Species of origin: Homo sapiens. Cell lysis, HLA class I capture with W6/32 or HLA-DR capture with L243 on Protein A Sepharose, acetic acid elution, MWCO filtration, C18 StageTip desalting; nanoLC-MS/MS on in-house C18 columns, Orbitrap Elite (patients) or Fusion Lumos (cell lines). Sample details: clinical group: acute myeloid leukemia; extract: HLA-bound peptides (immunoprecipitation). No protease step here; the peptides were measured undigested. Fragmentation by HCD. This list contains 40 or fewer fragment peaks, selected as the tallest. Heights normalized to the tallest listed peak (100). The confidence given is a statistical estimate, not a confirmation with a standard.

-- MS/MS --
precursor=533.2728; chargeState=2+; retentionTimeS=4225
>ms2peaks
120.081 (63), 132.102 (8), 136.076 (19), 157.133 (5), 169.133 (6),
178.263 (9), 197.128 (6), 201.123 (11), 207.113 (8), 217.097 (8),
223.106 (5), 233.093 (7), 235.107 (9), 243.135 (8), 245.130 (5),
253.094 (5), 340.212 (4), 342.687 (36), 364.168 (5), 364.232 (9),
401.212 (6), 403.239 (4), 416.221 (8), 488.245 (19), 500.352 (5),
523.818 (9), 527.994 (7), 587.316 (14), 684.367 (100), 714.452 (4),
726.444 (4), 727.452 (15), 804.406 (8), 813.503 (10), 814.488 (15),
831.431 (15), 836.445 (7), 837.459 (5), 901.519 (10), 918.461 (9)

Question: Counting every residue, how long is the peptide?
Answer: The peptide is 9 residues long.

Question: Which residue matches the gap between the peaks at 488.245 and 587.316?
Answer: Taking the difference yields 99.071, in agreement with valine (V), residue mass 99.068.

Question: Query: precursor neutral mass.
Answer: By the relation M = (m/z − 1.00728) × 2, M is 1064.531 Da.

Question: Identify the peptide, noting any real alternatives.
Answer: FSFPVSPER [0.99]

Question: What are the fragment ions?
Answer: 120.08 -> imm(F); 169.13 -> internal-PV-CO; 197.13 -> internal-PV; 207.11 -> a2+; 217.10 -> b2-H2O+; 235.11 -> b2+; 245.13 -> internal-FP; 342.69 -> y6++; 364.17 -> b3-H2O+; 401.21 -> y3+; 416.22 -> y7++; 488.25 -> y4+; 587.32 -> y5+; 684.37 -> y6+; 831.43 -> y7+; 918.46 -> y8+

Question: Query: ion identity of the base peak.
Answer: The signal at m/z 684.367 corresponds to y6+, namely the last 6 residues (PVSPER), charge 1+.

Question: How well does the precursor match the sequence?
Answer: From the calculated m/z, 533.2718, an error of +1.8 ppm follows.

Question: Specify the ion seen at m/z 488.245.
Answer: At m/z 488.245: y4+, corresponding to the last 4 residues (SPER), charge 1+.

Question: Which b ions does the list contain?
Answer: b2.